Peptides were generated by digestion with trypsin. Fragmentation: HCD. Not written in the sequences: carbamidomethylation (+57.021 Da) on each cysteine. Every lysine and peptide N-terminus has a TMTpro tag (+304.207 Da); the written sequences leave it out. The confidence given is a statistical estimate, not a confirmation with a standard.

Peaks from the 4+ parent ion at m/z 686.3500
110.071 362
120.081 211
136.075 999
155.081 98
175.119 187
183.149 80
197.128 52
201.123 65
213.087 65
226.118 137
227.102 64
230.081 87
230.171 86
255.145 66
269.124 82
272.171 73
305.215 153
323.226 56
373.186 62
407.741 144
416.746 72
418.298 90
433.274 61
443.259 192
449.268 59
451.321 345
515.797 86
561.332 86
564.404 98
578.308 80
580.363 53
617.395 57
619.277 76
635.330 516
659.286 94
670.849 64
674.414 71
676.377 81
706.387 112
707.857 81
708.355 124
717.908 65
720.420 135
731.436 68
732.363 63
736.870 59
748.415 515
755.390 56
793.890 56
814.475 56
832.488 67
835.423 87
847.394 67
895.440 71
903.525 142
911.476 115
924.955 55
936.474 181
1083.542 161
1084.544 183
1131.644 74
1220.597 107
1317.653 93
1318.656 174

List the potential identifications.
GSEGLYM[+15.9949]VNGPPHFTESTVFPR
Reliability: 90%

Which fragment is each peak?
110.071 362 immonium H
120.081 211 immonium F
136.075 999 immonium Y
155.081 98 internal-GP
175.119 187 y1
183.149 80 ?
197.128 52 ?
201.123 65 internal-TV
213.087 65 ?
226.118 137 ?
227.102 64 ?
230.081 87 ?
230.171 86 ?
255.145 66 y2-NH3
269.124 82 internal-NGP
272.171 73 y2
305.215 153 tag ion
323.226 56 ?
373.186 62 ?
407.741 144 ?
416.746 72 ?
418.298 90 ?
433.274 61 ?
443.259 192 ?
449.268 59 b2
451.321 345 ?
515.797 86 ?
561.332 86 ?
564.404 98 ?
578.308 80 b3
580.363 53 ?
617.395 57 ?
619.277 76 ?
635.330 516 b4
659.286 94 ?
670.849 64 ?
674.414 71 ?
676.377 81 ?
706.387 112 y6
707.857 81 y12^2
708.355 124 y12^2 isotope
717.908 65 ?
720.420 135 a5
731.436 68 ?
732.363 63 ?
736.870 59 ?
748.415 515 b5
755.390 56 ?
793.890 56 ?
814.475 56 ?
832.488 67 ?
835.423 87 y7
847.394 67 ?
895.440 71 ?
903.525 142 ?
911.476 115 b6
924.955 55 ?
936.474 181 y8
1083.542 161 y9
1084.544 183 y9 isotope
1131.644 74 ?
1220.597 107 y10
1317.653 93 y11
1318.656 174 ?

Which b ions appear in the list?
b2, b3, b4, b5 and b6.

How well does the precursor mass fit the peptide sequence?
Calculated m/z: 686.3434; error: +9.7 ppm.